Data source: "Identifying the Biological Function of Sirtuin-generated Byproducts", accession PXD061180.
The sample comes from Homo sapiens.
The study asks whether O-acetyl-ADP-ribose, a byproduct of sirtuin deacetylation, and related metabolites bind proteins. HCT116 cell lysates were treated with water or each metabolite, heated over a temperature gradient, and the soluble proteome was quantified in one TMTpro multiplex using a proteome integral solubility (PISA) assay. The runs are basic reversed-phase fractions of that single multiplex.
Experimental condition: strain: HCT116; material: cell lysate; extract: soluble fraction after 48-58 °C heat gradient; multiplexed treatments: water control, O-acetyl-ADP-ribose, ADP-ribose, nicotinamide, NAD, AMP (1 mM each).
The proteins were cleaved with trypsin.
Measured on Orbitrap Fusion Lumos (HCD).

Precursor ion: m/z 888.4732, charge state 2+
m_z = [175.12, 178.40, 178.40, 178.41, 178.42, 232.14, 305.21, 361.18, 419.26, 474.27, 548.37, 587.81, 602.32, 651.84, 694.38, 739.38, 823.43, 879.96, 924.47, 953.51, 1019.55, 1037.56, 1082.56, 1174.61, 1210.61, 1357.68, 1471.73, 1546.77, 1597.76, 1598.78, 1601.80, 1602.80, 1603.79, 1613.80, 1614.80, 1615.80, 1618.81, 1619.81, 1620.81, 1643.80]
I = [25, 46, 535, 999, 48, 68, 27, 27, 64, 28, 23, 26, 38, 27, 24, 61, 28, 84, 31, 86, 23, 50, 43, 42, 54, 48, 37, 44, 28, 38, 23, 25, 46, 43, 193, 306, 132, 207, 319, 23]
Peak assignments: 175.12 y1 +R | 232.14 y2 +G | 361.18 y3 +E | 474.27 y4 +L | 602.32 y5 +Q | 739.38 y6 +H | 953.51 y8 +TI | 1082.56 y9 +E | 1210.61 y10 +Q | 1357.68 y11 +F | 419.26 b1 +[TMTpro]-N | 694.38 b3 +FQ | 823.43 b4 +E | 924.47 b5 +T | 1037.56 b6 +I | 1174.61 b7 +H | 587.81 b7^2 | 651.84 b8^2 +Q | 1019.55 b6-H2O | 879.96 prec-NH3^2 | 305.21 cleaved tag
First choice: [TMTpro]-NFQETIHQLEGR (99%)
PTMs: a TMTpro tag on the N-terminus | Formula: C71[13C]7H123N21[15N]2O24 | Monoisotopic mass: 1774.9287 Da | Precursor mass error: +1.8 ppm | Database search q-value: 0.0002 | Protein: TNF receptor-associated factor 6 (TRAF6, Q9Y4K3) | Location: 294-305 | Observed mass: 1774.932 Da